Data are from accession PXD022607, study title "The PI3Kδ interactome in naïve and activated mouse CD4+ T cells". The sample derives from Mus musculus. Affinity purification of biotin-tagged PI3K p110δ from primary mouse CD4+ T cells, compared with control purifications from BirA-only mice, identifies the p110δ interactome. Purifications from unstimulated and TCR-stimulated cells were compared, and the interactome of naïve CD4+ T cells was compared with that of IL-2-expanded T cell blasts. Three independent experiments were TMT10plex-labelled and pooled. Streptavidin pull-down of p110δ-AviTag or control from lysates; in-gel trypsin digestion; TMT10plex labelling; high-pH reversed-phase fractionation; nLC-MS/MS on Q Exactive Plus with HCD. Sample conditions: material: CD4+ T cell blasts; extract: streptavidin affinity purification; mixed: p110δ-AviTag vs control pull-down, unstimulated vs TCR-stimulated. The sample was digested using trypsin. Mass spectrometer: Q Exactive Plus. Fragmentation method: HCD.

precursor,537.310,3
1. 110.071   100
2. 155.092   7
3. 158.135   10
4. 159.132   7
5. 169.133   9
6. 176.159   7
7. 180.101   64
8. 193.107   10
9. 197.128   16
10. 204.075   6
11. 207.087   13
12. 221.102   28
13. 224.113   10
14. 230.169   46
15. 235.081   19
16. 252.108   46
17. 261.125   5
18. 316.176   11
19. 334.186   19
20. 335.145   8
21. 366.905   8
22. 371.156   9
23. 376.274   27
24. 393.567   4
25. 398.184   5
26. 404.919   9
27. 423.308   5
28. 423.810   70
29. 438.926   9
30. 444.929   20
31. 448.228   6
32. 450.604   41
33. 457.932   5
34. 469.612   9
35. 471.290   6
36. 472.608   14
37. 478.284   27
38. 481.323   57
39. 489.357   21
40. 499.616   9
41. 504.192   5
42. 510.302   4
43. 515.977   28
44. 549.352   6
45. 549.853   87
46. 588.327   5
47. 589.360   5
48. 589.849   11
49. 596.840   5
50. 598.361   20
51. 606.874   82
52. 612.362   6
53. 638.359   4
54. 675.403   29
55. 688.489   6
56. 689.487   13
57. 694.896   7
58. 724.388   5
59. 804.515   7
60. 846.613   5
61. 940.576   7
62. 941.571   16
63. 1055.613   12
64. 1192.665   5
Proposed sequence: IM[Oxidation]HNHDK[TMT6plex]LK[TMT6plex] 0.99
Molecular formula: C65[13C]8H122N18[15N]2O18S | Calculated monoisotopic mass: 1608.9176 Da | Backbone bonds with an ion: 8 of 8 | Organism: Mus musculus | Observed mass: 1608.908 Da | Residues the ladder does not order: none
Labelled peaks:
m/z 110.071: imm(H)
m/z 197.128: b2-CH4SO
m/z 224.113: internal HN-CO
m/z 230.169: whole tag
m/z 252.108: internal HN
m/z 261.125: b2
m/z 334.186: b3-CH4SO
m/z 376.274: y1
m/z 398.184: b3
m/z 404.919: y6^3
m/z 423.810: y3^2
m/z 448.228: b4-CH4SO
m/z 450.604: y7^3
m/z 481.323: y4^2
m/z 489.357: y2
m/z 499.616: y8^3
m/z 504.192: internal HNHD
m/z 515.977: parent-CH4SO^3
m/z 549.853: y5^2
m/z 598.361: y6-NH3^2
m/z 606.874: y6^2
m/z 675.403: y7^2
m/z 724.388: internal NHDK[TMT6plex]
m/z 846.613: y3